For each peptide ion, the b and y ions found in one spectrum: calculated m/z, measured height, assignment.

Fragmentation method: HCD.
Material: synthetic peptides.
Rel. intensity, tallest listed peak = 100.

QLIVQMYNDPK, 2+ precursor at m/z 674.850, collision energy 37
147.113 = 10 = y(1)
242.150 = 30 = b(2)
244.166 = 100 = y(2)
355.234 = 14 = b(3)
473.235 = 10 = y(4)
636.299 = 11 = y(5)
767.339 = 13 = y(6)
895.398 = 9 = y(7)
994.466 = 5 = y(8)
1107.550 = 5 = y(9)

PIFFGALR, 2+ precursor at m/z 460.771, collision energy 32
175.119 = 11 = y(1)
211.144 = 23 = b(2)
288.203 = 2 = y(2)
358.213 = 4 = b(3)
416.262 = 15 = y(4)
563.330 = 32 = y(5)
710.398 = 100 = y(6)
823.482 = 28 = y(7)

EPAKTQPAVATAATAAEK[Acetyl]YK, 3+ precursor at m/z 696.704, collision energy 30
147.113 = 17 = y(1)
227.103 = 9 = b(2)
310.176 = 16 = y(2)
412.219 = 7 = b(8)^2
426.727 = 3 = y(7)^2
461.753 = 9 = b(9)^2
480.282 = 28 = y(3)
497.272 = 16 = b(10)^2
497.764 = 3 = y(9)^2
547.796 = 9 = b(11)^2
583.314 = 21 = b(12)^2
609.324 = 21 = y(4)
655.341 = 4 = b(6)
669.357 = 3 = b(14)^2
680.361 = 72 = y(5)
751.398 = 67 = y(6)
752.394 = 10 = b(7)
823.431 = 13 = b(8)
852.446 = 96 = y(7)
922.499 = 12 = b(9)
923.483 = 100 = y(8)
931.505 = 7 = y(18)^2
993.536 = 12 = b(10)
994.520 = 47 = y(9)
1095.568 = 32 = y(10)
1165.621 = 3 = b(12)
1166.605 = 24 = y(11)
1265.674 = 4 = y(12)

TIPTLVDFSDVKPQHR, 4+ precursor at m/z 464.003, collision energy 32
175.119 = 38 = y(1)
215.139 = 21 = b(2)
269.148 = 5 = y(4)^2
312.192 = 13 = b(3)
322.842 = 1 = y(8)^3
333.196 = 10 = y(5)^2
371.865 = 2 = y(9)^3
382.730 = 19 = y(6)^2
413.239 = 3 = b(4)
440.236 = 22 = y(3)
483.759 = 44 = y(8)^2
537.289 = 100 = y(4)
546.958 = 6 = y(14)^3
557.294 = 22 = y(9)^2
614.807 = 33 = y(10)^2
664.341 = 15 = y(11)^2
665.384 = 19 = y(5)
720.883 = 13 = y(12)^2
764.453 = 9 = y(6)
771.414 = 12 = b(14)^2
879.480 = 5 = y(7)
966.512 = 8 = y(8)
1113.580 = 2 = y(9)
1228.607 = 3 = y(10)

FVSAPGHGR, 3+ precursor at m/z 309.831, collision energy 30
175.119 = 10 = y(1)
185.103 = 21 = y(3)^2
213.614 = 9 = y(4)^2
232.140 = 12 = y(2)
247.144 = 3 = b(2)
262.140 = 100 = y(5)^2
297.659 = 5 = y(6)^2
369.199 = 19 = y(3)
426.221 = 62 = y(4)
523.274 = 63 = y(5)
594.311 = 5 = y(6)
681.343 = 10 = y(7)

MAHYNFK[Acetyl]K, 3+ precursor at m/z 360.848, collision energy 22
147.113 = 6 = y(1)
232.647 = 3 = y(3)^2
309.129 = 1 = b(5)^2
317.218 = 12 = y(2)
340.144 = 5 = b(3)
371.200 = 2 = y(5)^2
439.730 = 17 = y(6)^2
464.287 = 14 = y(3)
475.248 = 100 = y(7)^2
503.207 = 1 = b(4)
578.330 = 10 = y(4)
617.250 = 2 = b(5)
741.393 = 23 = y(5)

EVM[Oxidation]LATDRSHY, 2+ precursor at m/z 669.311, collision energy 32
182.081 = 28 = y(1)
229.118 = 16 = b(2)
319.140 = 12 = y(2)
376.154 = 33 = b(3)
406.172 = 4 = y(3)
481.738 = 5 = y(8)^2
555.256 = 19 = y(9)^2
562.273 = 20 = y(4)
677.300 = 21 = y(5)
778.348 = 62 = y(6)
849.385 = 100 = y(7)
962.469 = 73 = y(8)
1109.504 = 15 = y(9)

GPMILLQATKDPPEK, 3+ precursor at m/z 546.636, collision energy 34
147.113 = 12 = y(1)
155.081 = 29 = b(2)
276.155 = 1 = y(2)
286.122 = 11 = b(3)
373.208 = 10 = y(3)
399.206 = 4 = b(4)
443.237 = 1 = y(8)^2
470.261 = 100 = y(4)
507.267 = 2 = y(9)^2
563.809 = 5 = y(10)^2
585.288 = 3 = y(5)
620.351 = 6 = y(11)^2
633.350 = 1 = b(12)^2
676.893 = 3 = y(12)^2
713.383 = 3 = y(6)
742.413 = 4 = y(13)^2
814.430 = 6 = y(7)
885.468 = 10 = y(8)
1013.526 = 6 = y(9)
1126.610 = 4 = y(10)

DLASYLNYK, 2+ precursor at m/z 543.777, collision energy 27
147.113 = 2 = y(1)
229.118 = 84 = b(2)
300.155 = 18 = b(3)
310.176 = 6 = y(2)
350.687 = 2 = y(5)^2
387.187 = 4 = b(4)
424.219 = 12 = y(3)
429.721 = 2 = y(7)^2
537.303 = 15 = y(4)
700.366 = 20 = y(5)
787.398 = 61 = y(6)
858.436 = 100 = y(7)

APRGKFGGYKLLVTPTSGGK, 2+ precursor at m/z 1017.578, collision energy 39
147.113 = 17 = y(1)
169.097 = 4 = b(2)
204.134 = 18 = y(2)
261.156 = 37 = y(3)
325.198 = 13 = b(3)
348.188 = 69 = y(4)
382.220 = 3 = b(4)
449.235 = 26 = y(5)
510.315 = 4 = b(5)
531.796 = 24 = b(10)^2
546.288 = 100 = y(6)
588.338 = 26 = b(11)^2
644.880 = 14 = b(12)^2
647.336 = 37 = y(7)
657.383 = 4 = b(6)
694.414 = 5 = b(13)^2
714.405 = 4 = b(7)
746.404 = 7 = y(8)
771.426 = 6 = b(8)
859.488 = 5 = y(9)
934.489 = 13 = b(9)
1062.584 = 17 = b(10)
1175.668 = 10 = b(11)
1288.752 = 12 = b(12)
1387.821 = 12 = b(13)
1488.869 = 3 = b(14)